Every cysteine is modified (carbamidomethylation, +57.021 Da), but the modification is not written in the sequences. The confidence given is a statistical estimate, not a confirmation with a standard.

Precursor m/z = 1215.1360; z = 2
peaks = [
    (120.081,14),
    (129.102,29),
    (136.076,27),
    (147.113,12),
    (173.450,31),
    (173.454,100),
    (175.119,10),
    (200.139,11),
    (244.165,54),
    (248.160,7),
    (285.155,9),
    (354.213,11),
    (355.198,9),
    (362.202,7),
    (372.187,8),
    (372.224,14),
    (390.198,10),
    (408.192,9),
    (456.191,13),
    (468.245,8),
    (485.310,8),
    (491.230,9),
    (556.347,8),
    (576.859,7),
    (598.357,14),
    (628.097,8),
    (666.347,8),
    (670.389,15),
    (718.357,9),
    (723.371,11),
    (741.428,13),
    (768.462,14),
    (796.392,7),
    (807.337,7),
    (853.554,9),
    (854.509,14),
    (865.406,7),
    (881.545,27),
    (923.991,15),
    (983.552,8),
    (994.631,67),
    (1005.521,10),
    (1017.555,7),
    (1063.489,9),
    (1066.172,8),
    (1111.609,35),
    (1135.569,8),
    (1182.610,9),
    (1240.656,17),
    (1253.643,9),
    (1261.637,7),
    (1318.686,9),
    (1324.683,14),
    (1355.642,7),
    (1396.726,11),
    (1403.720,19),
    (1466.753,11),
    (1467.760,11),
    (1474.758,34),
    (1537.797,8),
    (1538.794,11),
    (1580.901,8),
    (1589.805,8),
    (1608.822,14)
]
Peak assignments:
immonium F: 120.08
y1-H2O: 129.10
immonium Y: 136.08
y1: 147.11
y3-H2O: 372.19
y3: 390.20
y5: 666.35
b6: 723.37
b10-H2O: 1017.56
y16-H2O: 1589.81
Interpretation: IPYFTTVAAAAAATTAIEYIQDK (weak, 60%); alternatively anything else (weak, 40%)

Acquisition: Species listed for the study: Sulfurospirillum multivorans and Sulfurospirillum cavolei NBRC 109482. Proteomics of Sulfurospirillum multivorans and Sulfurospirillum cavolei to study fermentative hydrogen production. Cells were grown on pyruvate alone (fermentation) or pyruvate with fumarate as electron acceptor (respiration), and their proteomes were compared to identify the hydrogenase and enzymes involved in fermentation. Sample details: material: cells; extract: crude extract, short SDS gel cleanup. Cleaved with trypsin. Instrument = Orbitrap Fusion; fragmentation = HCD.